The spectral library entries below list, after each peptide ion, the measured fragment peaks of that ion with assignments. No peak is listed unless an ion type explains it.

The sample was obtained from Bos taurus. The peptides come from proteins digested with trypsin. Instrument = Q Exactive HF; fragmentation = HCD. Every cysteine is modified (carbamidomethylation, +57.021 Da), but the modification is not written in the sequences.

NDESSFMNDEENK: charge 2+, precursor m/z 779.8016
147.112 34 y1
202.081 41 a2
230.078 100 b2
261.155 37 y2
342.092 16 b3-NH3
359.118 48 b3
519.243 16 y4
634.269 23 y5
748.316 50 y6
879.352 65 y7
1026.417 42 y8
1113.457 56 y9
1200.480 59 y10
1329.522 37 y11
Est. probability: 99%

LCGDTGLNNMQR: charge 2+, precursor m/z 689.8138
175.119 28 y1
246.130 13 a2
274.121 31 b2
446.169 13 b4
548.261 20 y4
624.764 25 y11-NH3^2
662.305 21 y5
680.810 13 parent-H2O^2
681.314 14 parent-H2O^2 13C
832.407 36 y7
933.465 37 y8
1048.488 15 y9
1105.507 100 y10
Est. probability: 99%